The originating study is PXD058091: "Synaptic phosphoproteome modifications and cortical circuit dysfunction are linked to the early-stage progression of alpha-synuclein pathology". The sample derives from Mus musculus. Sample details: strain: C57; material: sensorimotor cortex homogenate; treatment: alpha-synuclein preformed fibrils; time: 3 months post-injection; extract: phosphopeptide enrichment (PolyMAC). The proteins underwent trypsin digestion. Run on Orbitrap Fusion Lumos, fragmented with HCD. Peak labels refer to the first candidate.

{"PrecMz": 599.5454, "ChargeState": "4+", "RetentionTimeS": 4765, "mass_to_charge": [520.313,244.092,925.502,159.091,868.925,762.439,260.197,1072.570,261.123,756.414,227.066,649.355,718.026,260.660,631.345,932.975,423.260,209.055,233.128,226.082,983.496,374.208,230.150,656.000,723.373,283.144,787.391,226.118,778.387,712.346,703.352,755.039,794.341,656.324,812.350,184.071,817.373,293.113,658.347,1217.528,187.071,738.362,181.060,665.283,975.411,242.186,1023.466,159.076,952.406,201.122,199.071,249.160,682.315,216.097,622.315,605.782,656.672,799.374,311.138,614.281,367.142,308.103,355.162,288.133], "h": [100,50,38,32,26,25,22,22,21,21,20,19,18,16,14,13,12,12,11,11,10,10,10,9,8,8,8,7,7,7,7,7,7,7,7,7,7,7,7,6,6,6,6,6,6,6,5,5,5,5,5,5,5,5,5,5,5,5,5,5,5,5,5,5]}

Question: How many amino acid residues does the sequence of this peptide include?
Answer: Peptide length = 18 residues.

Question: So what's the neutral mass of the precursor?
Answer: 2394.152 Da. Working: subtract the proton mass 1.00728 from the m/z, then multiply by 4.

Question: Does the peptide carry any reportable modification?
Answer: No, nothing to report.

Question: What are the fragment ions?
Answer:
260.197	y2
423.260	y3
520.313	y4
260.660	y4^2
649.355	y5
762.439	y6
925.502	y7
1072.570	y8
658.347	y10^2
787.391	y12^2
868.925	y13^2
932.975	y14^2
622.315	y14^3
983.496	y15^2
656.000	y15^3
718.026	y16^3
244.092	b2
242.186	y2-H2O
631.345	y5-H2O
778.387	y12-H2O^2
226.082	b2-H2O
227.066	b2-NH3
216.097	a2
230.150	int(TK)
233.128	int(PY-CO)
261.123	int(PY)
283.144	int(FY-CO)
288.133	int(WT)
293.113	int(YE)
311.138	int(FY)
374.208	int(PYL)
159.091	immonium W

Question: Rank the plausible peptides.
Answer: DQWTKYEEDKFYLEPYLK
Estimated probability: 0.99
Competing matches: n/a

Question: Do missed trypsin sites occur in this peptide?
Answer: 2 (after K5 and K10).

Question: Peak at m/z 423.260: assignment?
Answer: Peak m/z 423.260 -> y3: the last 3 residues (YLK), charge 1+.

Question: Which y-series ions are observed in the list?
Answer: y2, y3, y4, y5, y6, y7, y8, y10, y12, y13, y14, y15 and y16.